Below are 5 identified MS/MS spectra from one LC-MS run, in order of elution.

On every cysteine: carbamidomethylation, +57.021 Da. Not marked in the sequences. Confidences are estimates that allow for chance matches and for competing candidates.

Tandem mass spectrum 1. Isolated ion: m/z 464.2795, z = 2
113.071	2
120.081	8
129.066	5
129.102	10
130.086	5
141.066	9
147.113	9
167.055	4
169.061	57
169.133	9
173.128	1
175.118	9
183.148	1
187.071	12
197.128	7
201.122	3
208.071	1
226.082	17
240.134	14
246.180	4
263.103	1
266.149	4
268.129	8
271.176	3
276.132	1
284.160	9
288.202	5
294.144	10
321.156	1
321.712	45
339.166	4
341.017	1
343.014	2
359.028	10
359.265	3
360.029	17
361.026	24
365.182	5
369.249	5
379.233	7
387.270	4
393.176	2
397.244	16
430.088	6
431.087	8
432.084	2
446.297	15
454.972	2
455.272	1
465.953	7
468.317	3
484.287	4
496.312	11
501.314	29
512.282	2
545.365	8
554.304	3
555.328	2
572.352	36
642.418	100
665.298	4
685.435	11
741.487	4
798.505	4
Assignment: [+42.0106]-SGVPVSLVK (0.99)
Formula: C42H74N10O13; Explained intensity: 55%; Bond coverage: 8 of 8; From protein: BPI fold-containing family B member 1 (BPIFB1, Q8TDL5); Taxon: Homo sapiens
Labelled peaks: 129.102 y1-H2O | 130.086 y1-NH3 | 147.113 y1 | 169.061 b2-H2O | 169.133 int. VP-CO | 173.128 int. SL-CO | 187.071 b2 | 197.128 int. VP | 201.122 int. SL | 246.180 y2 | 266.149 int. PVS-H2O | 268.129 b3-H2O | 284.160 int. PVS | 321.712 y6++ | 359.265 y3 | 365.182 b4-H2O | 397.244 int. PVSL | 446.297 y4 | 455.272 precursor-H2O++ | 496.312 int. PVSLV | 545.365 y5 | 642.418 y6 | 741.487 y7 | 798.505 y8

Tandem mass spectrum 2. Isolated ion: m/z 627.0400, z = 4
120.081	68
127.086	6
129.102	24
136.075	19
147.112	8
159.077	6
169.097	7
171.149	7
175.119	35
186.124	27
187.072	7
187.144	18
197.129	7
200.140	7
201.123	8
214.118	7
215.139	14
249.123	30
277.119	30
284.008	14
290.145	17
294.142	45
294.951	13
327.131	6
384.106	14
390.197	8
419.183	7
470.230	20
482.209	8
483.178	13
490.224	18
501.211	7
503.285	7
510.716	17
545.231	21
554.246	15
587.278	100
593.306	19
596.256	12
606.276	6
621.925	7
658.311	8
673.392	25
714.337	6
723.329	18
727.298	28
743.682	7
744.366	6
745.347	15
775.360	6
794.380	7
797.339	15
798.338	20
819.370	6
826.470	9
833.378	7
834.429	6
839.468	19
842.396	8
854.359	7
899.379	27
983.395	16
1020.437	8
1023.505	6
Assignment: [+43.0058]-NVMSAFGLTDDQVSGPPSAPAEDR selected as M+1 (0.85)
Formula: C104H162N30O40S; Explained intensity: 34%; Bond coverage: 9 of 23; From protein: Protein TFG (TFG, Q92734); Taxon: Homo sapiens
Labelled peaks: 120.081 Imm-F | 175.119 y1 | 290.145 y2 | 294.142 y5++ | 419.183 y3 | 470.230 y9++ | 490.224 y4 | 587.278 y5 | 658.311 y6 | 745.347 y7 | 842.396 y8

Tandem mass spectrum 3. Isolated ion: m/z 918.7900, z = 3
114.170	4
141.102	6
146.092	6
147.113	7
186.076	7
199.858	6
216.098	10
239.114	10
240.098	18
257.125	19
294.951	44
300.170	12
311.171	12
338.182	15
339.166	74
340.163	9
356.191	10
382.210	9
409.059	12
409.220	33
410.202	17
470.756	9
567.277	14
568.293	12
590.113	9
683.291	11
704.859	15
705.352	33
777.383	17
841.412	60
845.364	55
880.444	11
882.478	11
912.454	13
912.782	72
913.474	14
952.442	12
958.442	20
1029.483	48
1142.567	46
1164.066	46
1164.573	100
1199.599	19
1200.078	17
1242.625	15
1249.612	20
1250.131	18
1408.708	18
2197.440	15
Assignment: QQVAPTDDETGKELVLALYDYQEK selected as M+1 (0.90)
Formula: C121H189N29O44; Explained intensity: 57%; Bond coverage: 9 of 23; From protein: Spectrin alpha chain, non-erythrocytic 1 (SPTAN1, Q13813); Taxon: Homo sapiens
Labelled peaks: 147.113 y1 | 239.114 b2-H2O | 240.098 b2-NH3 | 257.125 b2 | 338.182 b3-H2O | 339.166 b3-NH3 | 356.191 b3 | 409.220 b4-H2O | 410.202 b4-NH3 | 567.277 y4 | 845.364 y6 | 912.454 precursor-H2O+++ | 912.782 precursor-NH3+++ | 958.442 y7 | 1029.483 y8 | 1142.567 y9 | 1164.066 y20++ | 1164.573 y20++ iso1

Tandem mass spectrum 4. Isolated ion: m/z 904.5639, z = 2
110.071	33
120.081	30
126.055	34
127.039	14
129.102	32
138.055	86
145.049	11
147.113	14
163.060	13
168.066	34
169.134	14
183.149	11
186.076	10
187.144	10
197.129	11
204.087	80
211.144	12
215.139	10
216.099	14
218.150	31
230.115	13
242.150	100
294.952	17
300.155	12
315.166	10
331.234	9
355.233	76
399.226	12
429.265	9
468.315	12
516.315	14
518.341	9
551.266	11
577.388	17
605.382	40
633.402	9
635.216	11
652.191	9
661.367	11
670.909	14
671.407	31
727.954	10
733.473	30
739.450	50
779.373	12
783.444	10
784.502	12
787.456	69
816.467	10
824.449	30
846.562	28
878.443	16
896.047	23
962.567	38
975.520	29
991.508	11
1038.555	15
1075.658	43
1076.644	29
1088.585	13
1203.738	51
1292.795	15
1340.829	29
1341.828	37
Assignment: IQLLHKLSFLVNALAK (0.99)
Formula: C86H146N22O20; Explained intensity: 44%; Bond coverage: 10 of 15; From protein: BPI fold-containing family B member 1 (BPIFB1, Q8TDL5); Taxon: Homo sapiens
Labelled peaks: 110.071 Imm-H | 120.081 Imm-F | 129.102 y1-H2O | 147.113 y1 | 218.150 y2 | 242.150 b2 | 331.234 y3 | 355.233 b3 | 468.315 b4 | 516.315 y5 | 605.382 b5 | 670.909 y12++ | 733.473 b6 | 739.450 b13++ | 846.562 b7 | 896.047 precursor-NH3++ | 962.567 y9 | 1075.658 y10 | 1203.738 y11 | 1292.795 b11

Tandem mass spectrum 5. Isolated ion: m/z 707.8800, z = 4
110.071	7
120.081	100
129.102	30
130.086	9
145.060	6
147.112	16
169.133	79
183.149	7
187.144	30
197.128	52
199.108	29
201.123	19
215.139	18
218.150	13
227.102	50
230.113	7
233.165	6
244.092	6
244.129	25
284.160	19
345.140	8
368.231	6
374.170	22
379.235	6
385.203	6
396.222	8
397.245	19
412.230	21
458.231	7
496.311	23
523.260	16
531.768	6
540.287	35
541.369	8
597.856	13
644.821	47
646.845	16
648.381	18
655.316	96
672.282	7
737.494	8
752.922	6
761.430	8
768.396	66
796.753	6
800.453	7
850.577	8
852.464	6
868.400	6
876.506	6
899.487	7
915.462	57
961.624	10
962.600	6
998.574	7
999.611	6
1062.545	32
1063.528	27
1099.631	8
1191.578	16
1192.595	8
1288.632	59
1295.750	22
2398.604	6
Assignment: [+42.0106]-LGSTQIVKILTQDTPEFFIDQGHAK (0.90)
Formula: C128H202N32O40; Explained intensity: 67%; Bond coverage: 10 of 24; From protein: BPI fold-containing family B member 1 (BPIFB1, Q8TDL5); Taxon: Homo sapiens
Labelled peaks: 110.071 Imm-H | 120.081 Imm-F | 129.102 y1-H2O | 130.086 y1-NH3 | 145.060 int. GS | 147.112 y1 | 187.144 int. LT-CO | 197.128 int. LT-H2O | 199.108 int. TP | 201.123 y2-NH3 | 215.139 int. LT | 218.150 y2 | 227.102 int. PE | 230.113 int. TQ | 244.092 int. QD | 345.140 int. TQD | 374.170 int. PEF | 412.230 y4 | 458.231 y8++ | 523.260 y5-NH3 | 531.768 y9++ | 540.287 y5 | 644.821 y11++ | 655.316 y6 | 768.396 y7 | 915.462 y8 | 1062.545 y9 | 1191.578 y10 | 1288.632 y11

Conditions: The sample comes from Homo sapiens. Enzyme used for proteolysis: trypsin. Spectra were acquired by HCD fragmentation.